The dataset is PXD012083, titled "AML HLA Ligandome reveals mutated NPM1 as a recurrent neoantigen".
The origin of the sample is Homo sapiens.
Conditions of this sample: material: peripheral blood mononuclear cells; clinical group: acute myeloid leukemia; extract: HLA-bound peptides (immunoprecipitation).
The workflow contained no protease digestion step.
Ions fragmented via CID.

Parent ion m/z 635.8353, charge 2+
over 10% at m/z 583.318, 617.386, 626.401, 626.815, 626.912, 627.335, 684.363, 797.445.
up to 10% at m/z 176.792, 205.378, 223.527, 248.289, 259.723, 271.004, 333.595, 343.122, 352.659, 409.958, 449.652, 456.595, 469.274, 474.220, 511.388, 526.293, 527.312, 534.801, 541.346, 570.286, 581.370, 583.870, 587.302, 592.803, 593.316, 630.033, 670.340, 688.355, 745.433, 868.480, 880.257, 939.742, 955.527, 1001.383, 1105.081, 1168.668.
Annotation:
mz,ion
469.274,y4
526.293,y5 +G
583.318,y6 +G
684.363,y7 +T
797.445,y8 +L
868.480,y9 +A
955.527,y10 +S
534.801,y11^2 +I
474.220,b5
587.302,b6 +L
688.355,b7 +T
570.286,b12^2
670.340,b7-H2O
Proposed peptide: SDISALTGGTVHL
How sure: high, 99%
Alternatives: none close
Mods: none
Calculated monoisotopic mass: 1269.6565 Da
Bonds covered: 9 of 12
Organism: Homo sapiens
Observed mass: 1269.656 Da
Stretches of unproven order: S1-D2, T10-H12